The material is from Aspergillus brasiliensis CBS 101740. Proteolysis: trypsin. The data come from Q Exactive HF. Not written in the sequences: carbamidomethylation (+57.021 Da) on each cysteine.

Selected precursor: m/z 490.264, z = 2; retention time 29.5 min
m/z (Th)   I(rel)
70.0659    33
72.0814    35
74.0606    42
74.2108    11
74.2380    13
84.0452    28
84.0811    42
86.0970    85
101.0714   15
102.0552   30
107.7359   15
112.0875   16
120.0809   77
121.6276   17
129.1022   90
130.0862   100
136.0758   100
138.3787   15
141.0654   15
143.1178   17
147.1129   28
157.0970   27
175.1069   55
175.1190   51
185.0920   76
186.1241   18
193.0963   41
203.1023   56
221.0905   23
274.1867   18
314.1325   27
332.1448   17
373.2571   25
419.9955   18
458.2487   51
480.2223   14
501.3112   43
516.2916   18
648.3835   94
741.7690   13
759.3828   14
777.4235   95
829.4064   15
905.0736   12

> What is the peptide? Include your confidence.
TTEFQVVR
Estimated probability: 99%

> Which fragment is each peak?
72.0814  immonium V
74.0606  a1+
84.0452  immonium E-H2O
101.0714  immonium Q
102.0552  immonium E
112.0875  immonium R-NH3
120.0809  immonium F
175.1069  a2+
175.1190  y1+
185.0920  b2-H2O+
203.1023  b2+
274.1867  y2+
314.1325  b3-H2O+
332.1448  b3+
373.2571  y3+
501.3112  y4+
648.3835  y5+
777.4235  y6+

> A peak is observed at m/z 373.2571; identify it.
m/z: 373.2571 | Ion: y3+ | Description: the last 3 residues (VVR), charge 1+

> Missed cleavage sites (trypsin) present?
There are none.